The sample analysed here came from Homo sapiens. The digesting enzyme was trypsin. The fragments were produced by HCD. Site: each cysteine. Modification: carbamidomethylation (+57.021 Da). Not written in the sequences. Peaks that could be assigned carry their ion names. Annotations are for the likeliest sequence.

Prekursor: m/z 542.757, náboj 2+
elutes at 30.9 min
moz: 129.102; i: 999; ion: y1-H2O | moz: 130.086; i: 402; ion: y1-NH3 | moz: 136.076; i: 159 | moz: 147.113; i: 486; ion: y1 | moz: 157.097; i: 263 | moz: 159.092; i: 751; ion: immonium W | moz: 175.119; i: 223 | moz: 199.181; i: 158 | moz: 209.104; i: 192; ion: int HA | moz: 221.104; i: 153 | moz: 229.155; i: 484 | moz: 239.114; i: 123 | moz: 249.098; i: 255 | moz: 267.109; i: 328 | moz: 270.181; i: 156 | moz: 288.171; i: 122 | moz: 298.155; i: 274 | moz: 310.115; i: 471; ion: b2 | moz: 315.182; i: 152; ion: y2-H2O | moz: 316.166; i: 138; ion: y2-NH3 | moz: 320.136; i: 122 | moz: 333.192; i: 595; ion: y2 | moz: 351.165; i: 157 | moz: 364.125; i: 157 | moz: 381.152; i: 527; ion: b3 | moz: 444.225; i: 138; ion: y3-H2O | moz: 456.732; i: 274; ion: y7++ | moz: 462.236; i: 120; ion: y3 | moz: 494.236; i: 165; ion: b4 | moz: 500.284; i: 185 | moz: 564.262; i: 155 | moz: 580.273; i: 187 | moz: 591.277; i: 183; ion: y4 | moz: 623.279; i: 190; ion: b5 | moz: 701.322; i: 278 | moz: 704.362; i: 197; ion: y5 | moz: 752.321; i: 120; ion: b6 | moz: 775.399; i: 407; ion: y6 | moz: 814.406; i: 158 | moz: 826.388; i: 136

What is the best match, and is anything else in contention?
[Carbamyl]-EHAIEEWK (near certain)